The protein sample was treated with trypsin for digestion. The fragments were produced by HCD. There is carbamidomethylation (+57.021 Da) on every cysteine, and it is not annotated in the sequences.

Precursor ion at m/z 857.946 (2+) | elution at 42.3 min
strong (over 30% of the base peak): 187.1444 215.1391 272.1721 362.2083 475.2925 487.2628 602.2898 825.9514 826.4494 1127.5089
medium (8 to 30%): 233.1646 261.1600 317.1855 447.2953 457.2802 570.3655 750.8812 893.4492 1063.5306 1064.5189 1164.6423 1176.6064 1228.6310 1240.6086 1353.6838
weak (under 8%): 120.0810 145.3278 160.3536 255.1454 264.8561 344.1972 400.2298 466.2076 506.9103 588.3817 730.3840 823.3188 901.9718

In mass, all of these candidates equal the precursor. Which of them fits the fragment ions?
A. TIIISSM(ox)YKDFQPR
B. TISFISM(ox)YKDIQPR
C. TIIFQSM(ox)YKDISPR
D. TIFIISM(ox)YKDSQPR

D - TIFIISM(ox)YKDSQPR.

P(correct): 99%
What each peak is: 487.26 = y4, 362.21 = b3, 826.45 = prec-CH4SO(2+) M+1, 825.95 = prec-CH4SO(2+), 187.14 = a2, 272.17 = y2, 215.14 = b2, 475.29 = b4, 1127.51 = y9, 602.29 = y5, 1228.63 = b10, 893.45 = y7, 1240.61 = y10, 233.16 = int IF-CO, 261.16 = int IF, 1176.61 = y10-CH4SO, 750.88 = y12(2+), 1353.68 = y11, 457.28 = b4-H2O, 570.37 = b5-H2O, 447.30 = a4, 730.38 = y6, 588.38 = b5, 344.20 = b3-H2O, 120.08 = imm(F), 400.23 = y3, 255.15 = y2-NH3